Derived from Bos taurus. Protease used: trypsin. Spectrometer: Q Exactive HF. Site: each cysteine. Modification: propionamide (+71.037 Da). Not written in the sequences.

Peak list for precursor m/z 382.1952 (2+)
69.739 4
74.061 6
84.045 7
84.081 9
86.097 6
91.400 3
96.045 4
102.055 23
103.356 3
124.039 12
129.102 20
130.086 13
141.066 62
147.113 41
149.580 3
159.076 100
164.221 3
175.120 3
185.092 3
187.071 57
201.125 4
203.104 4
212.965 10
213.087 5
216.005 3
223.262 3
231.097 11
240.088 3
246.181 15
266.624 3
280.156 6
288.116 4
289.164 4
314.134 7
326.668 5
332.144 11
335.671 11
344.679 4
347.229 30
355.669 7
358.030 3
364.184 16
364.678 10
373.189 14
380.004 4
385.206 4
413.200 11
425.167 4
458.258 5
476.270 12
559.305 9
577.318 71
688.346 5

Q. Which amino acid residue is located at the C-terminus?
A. Lysine (K).

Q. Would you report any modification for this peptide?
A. No, there is none to report.

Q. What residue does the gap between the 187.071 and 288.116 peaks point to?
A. A residue mass of 101.048, that of threonine (T), matches the observed gap of 101.045.

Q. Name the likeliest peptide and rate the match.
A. GETETVK, 95%

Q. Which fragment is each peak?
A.
74.061	imm. T
84.045	imm. E-H2O
84.081	imm. K-NH3
102.055	imm. E
129.102	y1-H2O
130.086	y1-NH3
147.113	y1
159.076	a2
187.071	b2
201.125	int(TV)
203.104	int(ET-CO)
213.087	int(ET-H2O)
231.097	int(ET)
246.181	y2
280.156	y5-H2O++
288.116	b3
289.164	y5++
314.134	int(TET-H2O)
332.144	int(TET)
344.679	y6-H2O++
347.229	y3
373.189	precursor-H2O++
458.258	y4-H2O
476.270	y4
559.305	y5-H2O
577.318	y5
688.346	y6-H2O

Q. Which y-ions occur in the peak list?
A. y1, y2, y3, y4 and y5.

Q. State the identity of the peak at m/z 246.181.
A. The peak at m/z 246.181 belongs to y2, i.e. the last 2 residues (VK), charge 1+.

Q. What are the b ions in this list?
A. b2 and b3.